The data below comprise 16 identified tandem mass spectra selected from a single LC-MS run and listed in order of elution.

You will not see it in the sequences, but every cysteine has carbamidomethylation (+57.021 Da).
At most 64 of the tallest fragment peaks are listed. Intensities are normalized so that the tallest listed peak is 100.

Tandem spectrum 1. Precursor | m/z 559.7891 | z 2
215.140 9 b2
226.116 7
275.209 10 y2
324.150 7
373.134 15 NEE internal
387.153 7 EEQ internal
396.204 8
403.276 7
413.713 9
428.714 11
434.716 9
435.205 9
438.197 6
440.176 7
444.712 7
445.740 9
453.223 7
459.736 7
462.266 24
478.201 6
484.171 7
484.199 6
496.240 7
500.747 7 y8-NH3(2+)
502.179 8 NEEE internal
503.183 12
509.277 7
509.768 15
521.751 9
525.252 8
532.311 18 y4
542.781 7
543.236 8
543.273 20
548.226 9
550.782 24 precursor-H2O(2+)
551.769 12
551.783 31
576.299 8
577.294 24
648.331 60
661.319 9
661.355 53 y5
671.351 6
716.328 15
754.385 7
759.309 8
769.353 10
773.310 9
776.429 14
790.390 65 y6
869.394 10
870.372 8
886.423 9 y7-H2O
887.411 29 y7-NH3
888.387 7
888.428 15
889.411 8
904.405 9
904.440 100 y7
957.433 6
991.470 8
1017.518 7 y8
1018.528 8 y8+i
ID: TLNEEEQKK (high)
Calculated monoisotopic mass: 1117.5615 Da
Bonds covered: 6 of 8
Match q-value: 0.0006

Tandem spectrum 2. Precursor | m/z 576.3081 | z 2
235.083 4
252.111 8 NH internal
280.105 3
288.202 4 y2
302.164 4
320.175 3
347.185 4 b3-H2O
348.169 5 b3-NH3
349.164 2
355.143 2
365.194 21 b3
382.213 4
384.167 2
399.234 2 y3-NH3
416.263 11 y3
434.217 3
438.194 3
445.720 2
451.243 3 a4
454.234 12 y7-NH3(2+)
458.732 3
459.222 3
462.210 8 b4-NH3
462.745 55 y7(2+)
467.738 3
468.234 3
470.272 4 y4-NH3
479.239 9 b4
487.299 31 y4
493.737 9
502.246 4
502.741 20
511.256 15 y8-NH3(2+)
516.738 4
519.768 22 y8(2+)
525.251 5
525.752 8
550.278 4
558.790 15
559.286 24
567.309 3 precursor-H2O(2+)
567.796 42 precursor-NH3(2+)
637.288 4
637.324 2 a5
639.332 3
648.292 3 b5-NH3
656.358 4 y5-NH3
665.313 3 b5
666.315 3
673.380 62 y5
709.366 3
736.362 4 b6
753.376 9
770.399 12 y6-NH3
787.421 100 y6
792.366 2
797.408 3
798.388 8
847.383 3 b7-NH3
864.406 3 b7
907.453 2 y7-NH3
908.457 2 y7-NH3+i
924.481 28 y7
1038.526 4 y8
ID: LNHNWAQLR (high)
Calculated monoisotopic mass: 1150.5996 Da
Bonds covered: 7 of 8
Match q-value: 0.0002

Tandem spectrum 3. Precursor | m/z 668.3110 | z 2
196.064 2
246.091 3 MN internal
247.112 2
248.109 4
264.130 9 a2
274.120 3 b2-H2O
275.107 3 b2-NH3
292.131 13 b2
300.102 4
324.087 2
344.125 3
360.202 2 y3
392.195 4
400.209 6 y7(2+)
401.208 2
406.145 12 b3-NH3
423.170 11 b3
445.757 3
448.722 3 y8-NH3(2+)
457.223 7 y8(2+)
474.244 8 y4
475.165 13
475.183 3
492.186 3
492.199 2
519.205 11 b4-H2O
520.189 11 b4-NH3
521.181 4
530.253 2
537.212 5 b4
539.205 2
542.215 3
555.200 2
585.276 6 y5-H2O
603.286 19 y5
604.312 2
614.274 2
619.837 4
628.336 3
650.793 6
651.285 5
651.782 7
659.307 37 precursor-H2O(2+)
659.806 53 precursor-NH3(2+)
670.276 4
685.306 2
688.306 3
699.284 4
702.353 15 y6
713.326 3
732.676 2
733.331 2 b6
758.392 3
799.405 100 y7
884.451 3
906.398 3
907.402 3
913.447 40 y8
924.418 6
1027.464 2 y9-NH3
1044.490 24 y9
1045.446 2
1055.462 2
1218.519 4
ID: QYMNPVENQGR (high)
Calculated monoisotopic mass: 1334.6037 Da
Bonds covered: 7 of 10
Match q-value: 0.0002

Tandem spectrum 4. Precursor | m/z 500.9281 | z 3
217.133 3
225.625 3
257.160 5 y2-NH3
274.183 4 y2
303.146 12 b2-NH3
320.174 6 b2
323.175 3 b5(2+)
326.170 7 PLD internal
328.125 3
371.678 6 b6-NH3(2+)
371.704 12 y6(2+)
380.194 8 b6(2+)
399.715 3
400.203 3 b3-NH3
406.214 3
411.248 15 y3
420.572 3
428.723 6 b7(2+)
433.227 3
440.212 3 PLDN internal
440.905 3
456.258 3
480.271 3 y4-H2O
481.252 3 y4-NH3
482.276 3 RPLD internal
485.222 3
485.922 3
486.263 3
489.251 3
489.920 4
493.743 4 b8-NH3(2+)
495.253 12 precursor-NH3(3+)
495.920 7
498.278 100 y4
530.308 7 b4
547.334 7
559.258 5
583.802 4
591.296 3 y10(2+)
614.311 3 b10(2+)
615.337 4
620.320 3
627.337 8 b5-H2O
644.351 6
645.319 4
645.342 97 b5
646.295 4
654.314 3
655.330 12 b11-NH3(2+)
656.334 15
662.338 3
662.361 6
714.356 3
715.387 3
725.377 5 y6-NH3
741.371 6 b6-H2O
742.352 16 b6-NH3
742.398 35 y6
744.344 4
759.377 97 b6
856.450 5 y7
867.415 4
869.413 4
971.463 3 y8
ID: YRPLDNPFSHVR (high)
Calculated monoisotopic mass: 1499.7633 Da
Bonds covered: 8 of 11
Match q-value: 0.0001

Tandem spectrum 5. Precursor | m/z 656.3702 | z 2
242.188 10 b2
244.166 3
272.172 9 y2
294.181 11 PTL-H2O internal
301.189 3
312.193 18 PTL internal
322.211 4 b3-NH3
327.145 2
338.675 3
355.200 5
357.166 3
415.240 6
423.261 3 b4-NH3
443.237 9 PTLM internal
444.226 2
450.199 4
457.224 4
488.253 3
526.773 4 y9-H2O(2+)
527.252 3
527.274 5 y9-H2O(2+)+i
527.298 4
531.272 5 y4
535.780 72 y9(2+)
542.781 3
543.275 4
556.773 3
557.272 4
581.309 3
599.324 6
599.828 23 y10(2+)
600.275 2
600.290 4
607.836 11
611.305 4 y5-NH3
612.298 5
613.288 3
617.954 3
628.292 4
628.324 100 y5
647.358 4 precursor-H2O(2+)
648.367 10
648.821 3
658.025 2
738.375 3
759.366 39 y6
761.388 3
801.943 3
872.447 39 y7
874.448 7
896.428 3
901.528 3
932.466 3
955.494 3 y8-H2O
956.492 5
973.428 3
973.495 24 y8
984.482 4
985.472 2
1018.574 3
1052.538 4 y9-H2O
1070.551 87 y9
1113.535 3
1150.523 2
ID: LKPTLMPCVPR (high)
Calculated monoisotopic mass: 1310.7203 Da
Bonds covered: 8 of 10
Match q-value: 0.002

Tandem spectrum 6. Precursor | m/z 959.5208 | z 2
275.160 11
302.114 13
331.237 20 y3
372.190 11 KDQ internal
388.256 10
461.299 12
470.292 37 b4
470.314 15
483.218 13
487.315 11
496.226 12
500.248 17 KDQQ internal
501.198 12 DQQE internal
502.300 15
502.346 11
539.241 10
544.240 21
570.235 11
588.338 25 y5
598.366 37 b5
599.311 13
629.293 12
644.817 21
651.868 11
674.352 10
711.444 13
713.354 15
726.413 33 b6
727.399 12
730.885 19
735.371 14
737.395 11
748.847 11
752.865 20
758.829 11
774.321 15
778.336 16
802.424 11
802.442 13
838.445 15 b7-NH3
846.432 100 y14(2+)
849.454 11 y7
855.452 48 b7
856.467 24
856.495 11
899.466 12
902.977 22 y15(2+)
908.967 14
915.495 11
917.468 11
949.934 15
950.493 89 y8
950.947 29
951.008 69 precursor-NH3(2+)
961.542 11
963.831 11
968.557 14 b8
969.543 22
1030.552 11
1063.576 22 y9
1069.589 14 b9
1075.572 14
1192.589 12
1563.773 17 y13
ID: IIKDQQEITNFQELAK (high)
Calculated monoisotopic mass: 1917.0207 Da
Bonds covered: 11 of 15
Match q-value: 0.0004

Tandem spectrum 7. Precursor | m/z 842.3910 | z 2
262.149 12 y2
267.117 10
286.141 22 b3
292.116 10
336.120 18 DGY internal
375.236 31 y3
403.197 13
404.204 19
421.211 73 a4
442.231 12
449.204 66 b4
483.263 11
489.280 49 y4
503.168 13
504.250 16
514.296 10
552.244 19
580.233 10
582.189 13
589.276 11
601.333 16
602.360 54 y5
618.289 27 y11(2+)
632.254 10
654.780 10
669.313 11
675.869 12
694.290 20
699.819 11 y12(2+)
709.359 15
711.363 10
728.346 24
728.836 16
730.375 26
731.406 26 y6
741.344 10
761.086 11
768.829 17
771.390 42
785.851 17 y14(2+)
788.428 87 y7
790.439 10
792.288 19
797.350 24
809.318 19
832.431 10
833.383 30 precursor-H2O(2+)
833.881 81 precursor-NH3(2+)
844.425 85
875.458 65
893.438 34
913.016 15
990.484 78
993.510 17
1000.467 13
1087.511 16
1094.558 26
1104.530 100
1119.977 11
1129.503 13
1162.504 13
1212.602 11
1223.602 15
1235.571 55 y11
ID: LDGYM(ox)NDAGELNLSR (high)
Calculated monoisotopic mass: 1682.7570 Da
Bonds covered: 9 of 14
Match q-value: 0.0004

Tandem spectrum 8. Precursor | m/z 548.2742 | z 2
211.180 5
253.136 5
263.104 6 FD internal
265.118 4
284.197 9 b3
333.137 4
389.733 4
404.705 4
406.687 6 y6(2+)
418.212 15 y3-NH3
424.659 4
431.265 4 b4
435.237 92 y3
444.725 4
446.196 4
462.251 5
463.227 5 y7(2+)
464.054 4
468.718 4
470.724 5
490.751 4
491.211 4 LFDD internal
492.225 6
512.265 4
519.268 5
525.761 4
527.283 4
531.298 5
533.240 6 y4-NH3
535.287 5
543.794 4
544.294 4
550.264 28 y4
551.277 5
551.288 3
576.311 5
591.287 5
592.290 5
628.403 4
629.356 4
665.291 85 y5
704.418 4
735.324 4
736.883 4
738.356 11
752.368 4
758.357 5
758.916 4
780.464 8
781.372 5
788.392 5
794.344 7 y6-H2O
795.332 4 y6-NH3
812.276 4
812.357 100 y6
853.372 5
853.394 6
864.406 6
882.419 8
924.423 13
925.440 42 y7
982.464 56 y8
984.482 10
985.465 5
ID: LGLFDDPYR (high)
Calculated monoisotopic mass: 1094.5397 Da
Bonds covered: 6 of 8
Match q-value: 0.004

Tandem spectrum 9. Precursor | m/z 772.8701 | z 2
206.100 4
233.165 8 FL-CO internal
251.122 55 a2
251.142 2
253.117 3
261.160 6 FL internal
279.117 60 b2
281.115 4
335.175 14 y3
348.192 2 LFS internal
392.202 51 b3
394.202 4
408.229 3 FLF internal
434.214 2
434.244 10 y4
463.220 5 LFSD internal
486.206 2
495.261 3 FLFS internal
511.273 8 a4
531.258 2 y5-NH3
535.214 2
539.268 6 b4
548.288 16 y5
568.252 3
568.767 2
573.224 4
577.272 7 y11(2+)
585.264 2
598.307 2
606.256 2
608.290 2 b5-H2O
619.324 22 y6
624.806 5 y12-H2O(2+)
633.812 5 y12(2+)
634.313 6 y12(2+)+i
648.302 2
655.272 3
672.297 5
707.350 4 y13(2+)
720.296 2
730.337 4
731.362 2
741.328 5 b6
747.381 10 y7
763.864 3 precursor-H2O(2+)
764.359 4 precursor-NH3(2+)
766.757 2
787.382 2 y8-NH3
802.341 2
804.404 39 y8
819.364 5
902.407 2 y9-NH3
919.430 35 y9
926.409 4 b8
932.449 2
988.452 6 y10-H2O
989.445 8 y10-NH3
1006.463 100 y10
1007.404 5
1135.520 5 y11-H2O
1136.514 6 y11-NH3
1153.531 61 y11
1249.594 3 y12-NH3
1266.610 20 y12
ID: MFLFSDGQANVGMK (high)
Calculated monoisotopic mass: 1543.7163 Da
Bonds covered: 11 of 13
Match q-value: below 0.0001

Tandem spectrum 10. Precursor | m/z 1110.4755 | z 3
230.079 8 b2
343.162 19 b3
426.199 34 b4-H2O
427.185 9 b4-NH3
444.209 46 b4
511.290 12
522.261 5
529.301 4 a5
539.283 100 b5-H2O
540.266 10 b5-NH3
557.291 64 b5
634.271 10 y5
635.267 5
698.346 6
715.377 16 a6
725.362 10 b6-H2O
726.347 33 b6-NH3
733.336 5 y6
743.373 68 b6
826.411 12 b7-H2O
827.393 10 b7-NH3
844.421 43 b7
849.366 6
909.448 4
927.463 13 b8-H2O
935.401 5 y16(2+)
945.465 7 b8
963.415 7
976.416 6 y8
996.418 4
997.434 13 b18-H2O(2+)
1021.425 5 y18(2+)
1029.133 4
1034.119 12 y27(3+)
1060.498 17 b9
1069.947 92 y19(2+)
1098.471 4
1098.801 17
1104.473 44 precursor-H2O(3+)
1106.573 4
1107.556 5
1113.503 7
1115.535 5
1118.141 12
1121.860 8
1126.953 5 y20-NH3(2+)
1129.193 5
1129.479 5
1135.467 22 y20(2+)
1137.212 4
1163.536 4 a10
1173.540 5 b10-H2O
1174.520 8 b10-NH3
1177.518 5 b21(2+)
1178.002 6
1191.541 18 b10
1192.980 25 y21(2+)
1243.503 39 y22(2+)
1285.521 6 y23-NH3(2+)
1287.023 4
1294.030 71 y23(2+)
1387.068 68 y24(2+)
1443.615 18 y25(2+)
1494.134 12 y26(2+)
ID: DNLTLWTTDMPGDNDNAHNEVQDVDDEQK (high)
Calculated monoisotopic mass: 3328.4062 Da
Bonds covered: 14 of 28
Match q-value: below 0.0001

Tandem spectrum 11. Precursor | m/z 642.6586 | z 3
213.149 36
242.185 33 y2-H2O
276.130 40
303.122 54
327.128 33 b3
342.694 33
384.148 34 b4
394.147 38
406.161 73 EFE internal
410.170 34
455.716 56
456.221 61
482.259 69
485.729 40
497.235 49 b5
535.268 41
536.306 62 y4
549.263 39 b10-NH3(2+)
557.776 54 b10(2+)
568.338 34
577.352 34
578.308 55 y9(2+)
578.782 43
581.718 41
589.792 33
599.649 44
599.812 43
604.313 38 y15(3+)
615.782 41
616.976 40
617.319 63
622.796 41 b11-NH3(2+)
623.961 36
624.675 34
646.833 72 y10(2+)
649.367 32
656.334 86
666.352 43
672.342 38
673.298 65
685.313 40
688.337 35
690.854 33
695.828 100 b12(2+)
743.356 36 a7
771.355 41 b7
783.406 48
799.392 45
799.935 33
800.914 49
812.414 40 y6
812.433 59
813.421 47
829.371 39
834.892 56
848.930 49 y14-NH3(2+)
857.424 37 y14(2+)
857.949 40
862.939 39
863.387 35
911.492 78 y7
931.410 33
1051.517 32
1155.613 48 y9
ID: DPNGLHHPFVFEFELK (high)
Calculated monoisotopic mass: 1924.9472 Da
Bonds covered: 10 of 15
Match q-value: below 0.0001

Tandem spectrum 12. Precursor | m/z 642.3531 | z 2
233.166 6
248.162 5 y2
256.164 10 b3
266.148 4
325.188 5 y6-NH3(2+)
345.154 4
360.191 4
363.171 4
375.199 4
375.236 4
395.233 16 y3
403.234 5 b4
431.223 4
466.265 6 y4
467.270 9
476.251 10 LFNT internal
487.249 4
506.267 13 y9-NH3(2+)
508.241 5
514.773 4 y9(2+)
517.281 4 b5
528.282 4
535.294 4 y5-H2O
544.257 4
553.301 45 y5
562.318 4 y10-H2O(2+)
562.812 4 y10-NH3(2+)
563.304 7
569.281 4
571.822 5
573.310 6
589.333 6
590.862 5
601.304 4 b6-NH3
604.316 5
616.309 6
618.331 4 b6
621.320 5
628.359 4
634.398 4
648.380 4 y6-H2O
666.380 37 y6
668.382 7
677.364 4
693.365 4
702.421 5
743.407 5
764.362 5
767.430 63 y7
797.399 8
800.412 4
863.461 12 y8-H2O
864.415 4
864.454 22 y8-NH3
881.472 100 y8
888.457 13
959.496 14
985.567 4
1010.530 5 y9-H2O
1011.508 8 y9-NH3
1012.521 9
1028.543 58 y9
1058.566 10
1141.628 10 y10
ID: AALFNTLSAFTK (high)
Calculated monoisotopic mass: 1282.6921 Da
Bonds covered: 9 of 11
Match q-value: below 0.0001

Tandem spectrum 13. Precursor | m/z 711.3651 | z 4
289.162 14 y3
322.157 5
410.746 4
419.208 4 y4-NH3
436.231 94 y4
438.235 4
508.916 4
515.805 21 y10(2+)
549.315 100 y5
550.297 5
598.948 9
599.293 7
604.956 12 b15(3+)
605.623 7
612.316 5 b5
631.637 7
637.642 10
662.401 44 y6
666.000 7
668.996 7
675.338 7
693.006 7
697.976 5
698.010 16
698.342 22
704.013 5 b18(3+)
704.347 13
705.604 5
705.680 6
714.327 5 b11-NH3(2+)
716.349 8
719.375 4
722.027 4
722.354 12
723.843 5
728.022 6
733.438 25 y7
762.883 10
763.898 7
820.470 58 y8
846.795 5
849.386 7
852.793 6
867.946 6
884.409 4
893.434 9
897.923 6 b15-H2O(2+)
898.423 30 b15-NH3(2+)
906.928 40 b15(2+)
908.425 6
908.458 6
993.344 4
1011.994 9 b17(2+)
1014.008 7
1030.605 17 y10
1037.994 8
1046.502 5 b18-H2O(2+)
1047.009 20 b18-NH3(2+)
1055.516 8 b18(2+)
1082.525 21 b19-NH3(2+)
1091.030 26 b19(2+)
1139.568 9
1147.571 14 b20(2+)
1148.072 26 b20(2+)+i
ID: QCPIIHDKWEHPDGVPISAIIFGGR (fairly high)
Calculated monoisotopic mass: 2841.4385 Da
Bonds covered: 8 of 24
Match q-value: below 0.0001

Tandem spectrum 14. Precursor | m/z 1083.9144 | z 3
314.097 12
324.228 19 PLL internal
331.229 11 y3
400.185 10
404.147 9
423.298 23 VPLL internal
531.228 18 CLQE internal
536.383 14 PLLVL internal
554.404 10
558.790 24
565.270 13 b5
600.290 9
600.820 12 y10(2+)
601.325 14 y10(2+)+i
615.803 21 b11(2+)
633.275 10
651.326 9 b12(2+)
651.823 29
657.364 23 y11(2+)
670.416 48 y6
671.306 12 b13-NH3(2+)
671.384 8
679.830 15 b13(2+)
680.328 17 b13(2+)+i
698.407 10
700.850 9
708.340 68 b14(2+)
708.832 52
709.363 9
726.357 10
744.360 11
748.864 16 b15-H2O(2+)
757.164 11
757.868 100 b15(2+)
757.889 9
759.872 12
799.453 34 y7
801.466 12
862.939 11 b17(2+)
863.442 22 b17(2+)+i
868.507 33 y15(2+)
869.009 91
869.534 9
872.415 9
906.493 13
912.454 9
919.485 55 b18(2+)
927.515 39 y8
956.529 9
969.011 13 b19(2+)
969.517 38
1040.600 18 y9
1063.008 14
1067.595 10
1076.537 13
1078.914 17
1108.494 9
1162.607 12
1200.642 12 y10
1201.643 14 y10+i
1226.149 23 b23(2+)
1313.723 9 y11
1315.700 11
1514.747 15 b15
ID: HNAELSQHVVDAGGVPLLVLCLQEPEIALK (high)
Calculated monoisotopic mass: 3248.7227 Da
Bonds covered: 15 of 29
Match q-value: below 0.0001

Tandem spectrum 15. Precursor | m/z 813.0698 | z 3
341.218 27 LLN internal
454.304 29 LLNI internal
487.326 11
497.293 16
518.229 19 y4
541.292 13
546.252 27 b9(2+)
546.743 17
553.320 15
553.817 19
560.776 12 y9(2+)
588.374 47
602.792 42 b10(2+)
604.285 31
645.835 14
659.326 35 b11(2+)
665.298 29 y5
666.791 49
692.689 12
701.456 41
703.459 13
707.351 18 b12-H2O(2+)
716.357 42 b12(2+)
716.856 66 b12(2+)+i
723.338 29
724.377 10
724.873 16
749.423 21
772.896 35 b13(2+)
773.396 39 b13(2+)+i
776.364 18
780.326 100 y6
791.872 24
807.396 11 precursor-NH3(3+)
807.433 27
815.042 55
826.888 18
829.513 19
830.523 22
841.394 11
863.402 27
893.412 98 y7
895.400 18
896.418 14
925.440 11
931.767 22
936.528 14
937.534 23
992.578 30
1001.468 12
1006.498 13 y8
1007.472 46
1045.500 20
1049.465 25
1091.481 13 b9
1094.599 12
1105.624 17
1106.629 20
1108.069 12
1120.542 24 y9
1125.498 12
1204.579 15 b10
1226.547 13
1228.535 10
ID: LPDKEETYDLLNILDFNNDR (fairly high)
Calculated monoisotopic mass: 2436.1809 Da
Bonds covered: 8 of 19
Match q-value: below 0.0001

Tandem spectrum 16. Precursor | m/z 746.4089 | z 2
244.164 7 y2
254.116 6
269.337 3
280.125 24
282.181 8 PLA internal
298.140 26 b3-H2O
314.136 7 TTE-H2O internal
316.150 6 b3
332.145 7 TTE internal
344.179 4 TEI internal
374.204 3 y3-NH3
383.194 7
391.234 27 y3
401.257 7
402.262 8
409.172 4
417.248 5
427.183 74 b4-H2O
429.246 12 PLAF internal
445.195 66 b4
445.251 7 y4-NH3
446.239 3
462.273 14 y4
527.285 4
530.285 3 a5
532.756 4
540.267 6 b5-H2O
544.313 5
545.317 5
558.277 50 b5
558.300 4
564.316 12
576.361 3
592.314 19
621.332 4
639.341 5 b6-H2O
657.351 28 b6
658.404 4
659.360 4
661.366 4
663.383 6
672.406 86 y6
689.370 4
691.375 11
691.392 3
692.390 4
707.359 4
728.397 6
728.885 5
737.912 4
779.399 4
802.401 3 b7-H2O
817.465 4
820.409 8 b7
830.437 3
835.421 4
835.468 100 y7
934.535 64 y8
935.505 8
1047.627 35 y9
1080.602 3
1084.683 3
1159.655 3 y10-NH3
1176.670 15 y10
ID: (ac)-ATTEIVYPLAFPK (high)
Calculated monoisotopic mass: 1490.8021 Da
Bonds covered: 8 of 12
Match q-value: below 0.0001

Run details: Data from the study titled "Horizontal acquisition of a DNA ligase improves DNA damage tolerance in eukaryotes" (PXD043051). Sample species: Adineta vaga. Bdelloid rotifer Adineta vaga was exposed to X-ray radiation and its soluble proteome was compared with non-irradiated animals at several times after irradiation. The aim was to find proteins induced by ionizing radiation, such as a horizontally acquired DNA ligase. Enzymatic digestion was performed using trypsin. Mass spectrometer: timsTOF Pro.